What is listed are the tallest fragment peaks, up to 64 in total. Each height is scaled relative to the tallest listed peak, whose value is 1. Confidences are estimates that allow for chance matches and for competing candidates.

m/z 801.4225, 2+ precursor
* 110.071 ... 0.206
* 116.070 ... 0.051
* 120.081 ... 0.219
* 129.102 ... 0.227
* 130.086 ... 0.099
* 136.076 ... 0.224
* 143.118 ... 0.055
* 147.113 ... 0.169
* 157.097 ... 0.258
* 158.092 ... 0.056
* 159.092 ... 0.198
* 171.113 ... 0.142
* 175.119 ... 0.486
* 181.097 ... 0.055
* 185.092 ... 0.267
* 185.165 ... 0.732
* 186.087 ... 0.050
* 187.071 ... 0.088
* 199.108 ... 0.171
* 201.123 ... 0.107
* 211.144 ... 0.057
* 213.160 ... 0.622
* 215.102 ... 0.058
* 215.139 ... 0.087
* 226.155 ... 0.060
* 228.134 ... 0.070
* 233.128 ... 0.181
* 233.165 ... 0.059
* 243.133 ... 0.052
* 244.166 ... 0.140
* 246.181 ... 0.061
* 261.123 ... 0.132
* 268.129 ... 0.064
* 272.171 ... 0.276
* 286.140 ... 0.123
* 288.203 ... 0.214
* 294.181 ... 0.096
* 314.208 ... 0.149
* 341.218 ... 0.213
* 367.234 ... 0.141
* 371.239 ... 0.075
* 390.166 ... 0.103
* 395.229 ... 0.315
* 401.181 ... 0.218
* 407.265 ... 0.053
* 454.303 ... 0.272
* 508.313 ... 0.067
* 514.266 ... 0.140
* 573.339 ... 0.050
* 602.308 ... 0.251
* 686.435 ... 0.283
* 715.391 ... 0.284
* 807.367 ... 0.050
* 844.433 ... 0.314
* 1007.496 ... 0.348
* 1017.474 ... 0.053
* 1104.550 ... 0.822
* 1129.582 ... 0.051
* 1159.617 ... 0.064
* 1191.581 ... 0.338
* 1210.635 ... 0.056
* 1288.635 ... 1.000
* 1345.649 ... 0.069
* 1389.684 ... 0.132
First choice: LVTPSPYELC(cam)AVPR 99%
Chemical formula: C72H116N18O21S; Monoisotopic mass: 1600.8283 Da; Error: +1.3 ppm; Intensity explained: 65%; Organism: Homo sapiens
Fragment matches: 136.076 immonium Y, 143.118 AV-28 internal, 157.097 PS-28 internal, 158.092 y1-17, 171.113 AV internal, 175.119 y1, 181.097 TP-18 internal, 185.092 PS internal, 185.165 a2, 199.108 TP internal, 201.123 VT internal, 213.160 b2, 215.139 EL-28 internal, 233.128 PY-28 internal, 243.133 EL internal, 261.123 PY internal, 268.129 TPS-18 internal, 272.171 y2, 286.140 TPS internal, 314.208 b3, 371.239 y3, 390.166 PYE internal, 602.308 y5, 715.391 y6, 844.433 y7, 1007.496 y8, 1104.550 y9, 1191.581 y10, 1288.635 y11, 1389.684 y12

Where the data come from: Origin (species): Homo sapiens. Conditions of this sample: clinical group: histologically normal; time: adult; material: liver; extract: basic reversed-phase peptide fractionation; method: basic reversed-phase fractionation, LTQ Orbitrap Elite; fraction: 20. Precursor fragmentation: HCD.